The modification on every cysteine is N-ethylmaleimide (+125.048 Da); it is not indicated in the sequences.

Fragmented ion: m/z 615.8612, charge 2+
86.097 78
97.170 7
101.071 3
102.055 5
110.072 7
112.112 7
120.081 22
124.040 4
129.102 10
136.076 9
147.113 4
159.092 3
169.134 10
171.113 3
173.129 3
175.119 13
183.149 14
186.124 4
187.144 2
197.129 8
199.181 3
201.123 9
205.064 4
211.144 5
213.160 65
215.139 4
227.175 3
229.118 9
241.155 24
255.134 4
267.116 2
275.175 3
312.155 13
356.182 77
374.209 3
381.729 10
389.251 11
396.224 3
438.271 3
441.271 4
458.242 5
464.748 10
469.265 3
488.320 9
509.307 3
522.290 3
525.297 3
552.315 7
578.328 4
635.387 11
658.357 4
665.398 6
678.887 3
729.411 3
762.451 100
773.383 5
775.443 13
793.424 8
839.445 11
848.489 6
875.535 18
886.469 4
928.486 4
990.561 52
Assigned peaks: 175.119 [y1 +R]; 389.251 [y3 +LT]; 552.315 [y4 +Y]; 665.398 [y5 +I]; 762.451 [y6 +P]; 381.729 [y6++]; 875.535 [y7 +L]; 438.271 [y7++]; 990.561 [y8 +D]; 241.155 [b2 +(+26.02)-TL]; 356.182 [b3 +D]; 469.265 [b4 +L]; 213.160 [a2]; 441.271 [a4]; 183.149 [int(LP-CO)]; 187.144 [int(LT-CO)]; 197.129 [int(LT-H2O)]; 201.123 [int(LD-CO)]; 211.144 [int(LP)]; 215.139 [int(LT)]; 229.118 [int(LD)]; 374.209 [int(PIY)]; 86.097 [L/I immonium]; 136.076 [Y immonium]
Candidate sequences:
1. (+26.02)-TLDLPIYLTR [70%]

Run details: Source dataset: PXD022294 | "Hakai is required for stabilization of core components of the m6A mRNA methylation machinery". Sample origin: Drosophila melanogaster. Recorded for this sample: strain: S2R+; material: cells; genotype: control knockdown (lacZ dsRNA). The protease here was trypsin. Tandem mass spectra were obtained on Q Exactive Plus by means of HCD fragmentation.